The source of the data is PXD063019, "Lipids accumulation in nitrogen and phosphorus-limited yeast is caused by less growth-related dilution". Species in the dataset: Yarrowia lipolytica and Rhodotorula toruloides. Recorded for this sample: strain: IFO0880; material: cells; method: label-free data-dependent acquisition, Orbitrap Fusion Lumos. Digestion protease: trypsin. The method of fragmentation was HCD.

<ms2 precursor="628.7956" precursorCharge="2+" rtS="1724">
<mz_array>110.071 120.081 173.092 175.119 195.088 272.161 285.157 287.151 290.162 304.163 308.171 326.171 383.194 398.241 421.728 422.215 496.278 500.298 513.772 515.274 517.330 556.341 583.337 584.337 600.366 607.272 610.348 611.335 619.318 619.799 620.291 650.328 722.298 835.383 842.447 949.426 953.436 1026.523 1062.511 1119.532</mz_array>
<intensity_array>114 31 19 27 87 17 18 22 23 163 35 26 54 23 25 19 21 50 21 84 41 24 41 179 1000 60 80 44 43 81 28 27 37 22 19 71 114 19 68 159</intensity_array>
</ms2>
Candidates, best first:
  HGLNLDTSDER, probability 0.99
Formula: C50H81N17O21
Matched intensity: 39%
Cleavages seen: 8 of 10
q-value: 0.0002
Observed mass: 1255.577 Da
Stretches of unproven order: T7-D9
Identified fragments: 110.071 (H immonium), 175.119 (y1+), 195.088 (b2+), 285.157 (int. GLN), 290.162 (b3-H2O+), 304.163 (y2+), 308.171 (b3+), 398.241 (int. GLNL), 422.215 (b4+), 607.272 (y5+), 619.799 (precursor-H2O++), 620.291 (precursor-NH3++), 650.328 (b6+), 722.298 (y6+), 835.383 (y7+), 949.426 (y8+), 953.436 (b9+), 1062.511 (y9+), 1119.532 (y10+)